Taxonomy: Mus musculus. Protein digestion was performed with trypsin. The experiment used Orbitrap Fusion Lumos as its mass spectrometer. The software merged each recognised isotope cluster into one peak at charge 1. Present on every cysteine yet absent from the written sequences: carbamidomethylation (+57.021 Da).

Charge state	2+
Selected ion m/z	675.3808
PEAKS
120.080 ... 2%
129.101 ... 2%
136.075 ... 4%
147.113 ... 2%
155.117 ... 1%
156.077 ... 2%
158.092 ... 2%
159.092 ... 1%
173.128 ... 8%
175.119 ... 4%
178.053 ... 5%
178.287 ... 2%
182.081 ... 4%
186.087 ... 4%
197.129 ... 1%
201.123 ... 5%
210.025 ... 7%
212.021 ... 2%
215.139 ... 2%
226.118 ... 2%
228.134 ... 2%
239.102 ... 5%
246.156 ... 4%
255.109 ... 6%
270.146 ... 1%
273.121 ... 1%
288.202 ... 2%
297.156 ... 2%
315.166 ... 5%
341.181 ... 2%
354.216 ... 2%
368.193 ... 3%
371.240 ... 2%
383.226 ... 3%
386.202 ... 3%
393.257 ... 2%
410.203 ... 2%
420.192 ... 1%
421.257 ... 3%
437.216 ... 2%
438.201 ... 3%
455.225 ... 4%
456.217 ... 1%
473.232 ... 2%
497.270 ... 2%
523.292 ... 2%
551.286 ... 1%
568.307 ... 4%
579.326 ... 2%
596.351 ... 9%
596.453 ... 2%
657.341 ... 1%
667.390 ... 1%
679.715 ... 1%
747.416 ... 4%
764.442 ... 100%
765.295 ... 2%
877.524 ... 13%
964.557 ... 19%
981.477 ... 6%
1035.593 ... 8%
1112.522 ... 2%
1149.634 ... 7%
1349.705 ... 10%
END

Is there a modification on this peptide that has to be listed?
No modifications to list.

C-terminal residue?
Arginine, i.e. R.

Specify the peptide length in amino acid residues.
The peptide is 13 residues long.

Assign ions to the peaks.
158.092 is y1-NH3 | 173.128 is a2 | 175.119 is y1 | 186.087 is internal NA | 197.129 is internal PV | 201.123 is b2 | 226.118 is internal PQ | 228.134 is internal LN | 255.109 is internal NAS-H2O | 273.121 is internal NAS | 297.156 is b3-H2O | 315.166 is b3 | 354.216 is y3-NH3 | 368.193 is b4-H2O | 371.240 is y3 | 386.202 is b4 | 455.225 is b5-H2O | 473.232 is b5 | 568.307 is b6-H2O | 579.326 is y5-NH3 | 596.351 is y5 | 667.390 is y6 | 747.416 is y7-NH3 | 764.442 is y7 | 877.524 is y8 | 964.557 is y9 | 1035.593 is y10 | 1149.634 is y11

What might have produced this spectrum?
SLNASLPAPQPVR
Confidence in the match: 99%
Alternative assignments: nothing close

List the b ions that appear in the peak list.
b2, b3, b4 and b5.

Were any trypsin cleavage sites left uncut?
None.

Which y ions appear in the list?
y1, y3, y5, y6, y7, y8, y9, y10 and y11.